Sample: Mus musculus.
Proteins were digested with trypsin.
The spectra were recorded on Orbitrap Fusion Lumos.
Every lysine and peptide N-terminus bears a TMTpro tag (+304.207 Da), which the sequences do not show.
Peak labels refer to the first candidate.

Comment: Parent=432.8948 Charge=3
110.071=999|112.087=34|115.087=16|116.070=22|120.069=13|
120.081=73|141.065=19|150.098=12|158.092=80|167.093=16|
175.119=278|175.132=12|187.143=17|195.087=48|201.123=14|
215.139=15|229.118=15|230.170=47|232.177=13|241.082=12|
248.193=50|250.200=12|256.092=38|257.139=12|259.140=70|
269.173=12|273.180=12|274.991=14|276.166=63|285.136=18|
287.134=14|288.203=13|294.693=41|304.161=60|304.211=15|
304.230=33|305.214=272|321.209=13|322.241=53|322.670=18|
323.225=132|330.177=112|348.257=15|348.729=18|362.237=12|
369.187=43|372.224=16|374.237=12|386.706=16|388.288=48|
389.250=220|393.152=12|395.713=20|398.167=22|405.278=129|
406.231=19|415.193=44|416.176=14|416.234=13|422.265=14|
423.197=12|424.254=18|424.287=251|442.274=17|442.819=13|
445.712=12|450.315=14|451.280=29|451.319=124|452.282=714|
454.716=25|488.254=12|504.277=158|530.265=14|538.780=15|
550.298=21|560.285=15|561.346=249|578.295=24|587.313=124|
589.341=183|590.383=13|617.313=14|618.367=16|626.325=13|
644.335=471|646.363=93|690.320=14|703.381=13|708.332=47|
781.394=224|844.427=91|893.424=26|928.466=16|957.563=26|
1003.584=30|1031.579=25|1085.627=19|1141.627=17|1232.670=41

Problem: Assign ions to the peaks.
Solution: H immonium 110.071; b1 452.282; y6-CH4SO 644.335; y1 175.119; intact tag 305.214; a1 424.287; a2 561.346; y7-CH4SO 781.394; y3 389.250; b2 589.341; y4 504.277; y5-CH4SO 587.313; b3 646.363; b5-CH4SO 844.427; y1-NH3 158.092; F immonium 120.081; y2-NH3 259.140; y2 276.166; int. HG 195.087; y6 708.332; R-NH3 immonium 112.087; b5^2 454.716; int. LT-CO 187.143; int. HG-CO 167.093; a3 618.367; y3-NH3 372.224; int. LT 215.139; int. DL 229.118; y6-H2O 690.320; int. DL-CO 201.123; y7^2 423.197; b5-H2O^2 445.712

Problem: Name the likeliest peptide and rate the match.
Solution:
#1 FHGM(+15.99)DLTR (99%)

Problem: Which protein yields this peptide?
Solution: Small ribosomal subunit protein eS1 (Rps3a, P97351), residues 100 to 107; number of other genes with the same peptide: 1.

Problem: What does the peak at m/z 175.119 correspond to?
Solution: Peak at m/z 175.119, assigned y1: the last residue (R), charge 1+.